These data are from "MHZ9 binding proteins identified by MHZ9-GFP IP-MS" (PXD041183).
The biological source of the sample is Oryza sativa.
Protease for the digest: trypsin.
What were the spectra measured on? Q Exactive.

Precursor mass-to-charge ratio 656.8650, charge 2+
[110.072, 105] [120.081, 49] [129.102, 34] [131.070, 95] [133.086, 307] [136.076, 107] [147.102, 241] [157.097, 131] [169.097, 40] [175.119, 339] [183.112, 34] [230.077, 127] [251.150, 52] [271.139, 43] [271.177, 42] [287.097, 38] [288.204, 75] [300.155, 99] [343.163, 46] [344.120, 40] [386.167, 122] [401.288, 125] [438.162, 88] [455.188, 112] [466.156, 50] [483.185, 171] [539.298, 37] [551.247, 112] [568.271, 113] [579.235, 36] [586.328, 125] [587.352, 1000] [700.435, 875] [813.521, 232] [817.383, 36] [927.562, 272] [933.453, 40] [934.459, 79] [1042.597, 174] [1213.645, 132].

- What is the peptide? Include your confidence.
  VGNDNLIGEIIR - 99%

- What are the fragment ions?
  y1 (175.12), y2 (288.20), y3 (401.29), y5 (587.35), y6 (700.44), y7 (813.52), y8 (927.56), y9 (1042.60), y11 (1213.65), b2 (157.10), b3 (271.14), b4 (386.17), y2-NH3 (271.18), b5-NH3 (483.19), a2 (129.10), internal ND (230.08), internal GND (287.10), internal IGE (300.16), internal DNL (343.16), internal NDN (344.12)

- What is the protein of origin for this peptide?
  V-type proton ATPase catalytic subunit A (Os06g0662000, Q654B4), residues 45 to 56.